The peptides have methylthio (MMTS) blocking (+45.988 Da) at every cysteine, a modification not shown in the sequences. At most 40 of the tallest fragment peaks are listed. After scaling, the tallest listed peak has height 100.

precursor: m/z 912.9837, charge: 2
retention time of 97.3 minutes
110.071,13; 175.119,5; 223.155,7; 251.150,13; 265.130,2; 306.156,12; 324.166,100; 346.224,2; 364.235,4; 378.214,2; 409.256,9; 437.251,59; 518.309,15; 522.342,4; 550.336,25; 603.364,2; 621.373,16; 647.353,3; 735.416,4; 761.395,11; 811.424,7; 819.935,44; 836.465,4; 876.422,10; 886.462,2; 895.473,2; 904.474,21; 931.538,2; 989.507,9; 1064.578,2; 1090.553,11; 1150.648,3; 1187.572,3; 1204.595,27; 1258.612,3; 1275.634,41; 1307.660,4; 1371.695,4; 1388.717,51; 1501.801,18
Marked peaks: H immonium (110.071); y1 (175.119); int(HI-28) (223.155); int(HI) (251.150); b3-18 (306.156); b3 (324.166); int(HIL) (364.235); a4 (409.256); b4 (437.251); y4 (518.309); a5 (522.342); b5 (550.336); b6-18 (603.364); b6 (621.373); y5 (647.353); b7 (735.416); y6 (761.395); y14-17^2+ (811.424); y14^2+ (819.935); b8 (836.465); y7 (876.422); precursor-17^2+ (904.474); b9-18 (931.538); y8 (989.507); b10 (1064.578); y9 (1090.553); y10-17 (1187.572); y10 (1204.595); y11-17 (1258.612); y11 (1275.634); b12 (1307.660); y12-17 (1371.695); y12 (1388.717); y13 (1501.801)
Proposed peptide: SVHILANTIDNEPVFR (prob. 0.99)
Modifications: none
Precursor error: -0.1 ppm
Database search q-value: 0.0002
Taxon: Heligmosomoides polygyrus
Observed mass: 1823.953 Da
Peptide ends: one end was not made by the enzyme

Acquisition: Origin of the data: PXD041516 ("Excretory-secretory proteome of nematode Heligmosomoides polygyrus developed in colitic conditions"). The material is from Heligmosomoides polygyrus bakeri. Proteolysis was carried out with trypsin. Note that the instrument was LTQ Orbitrap Elite.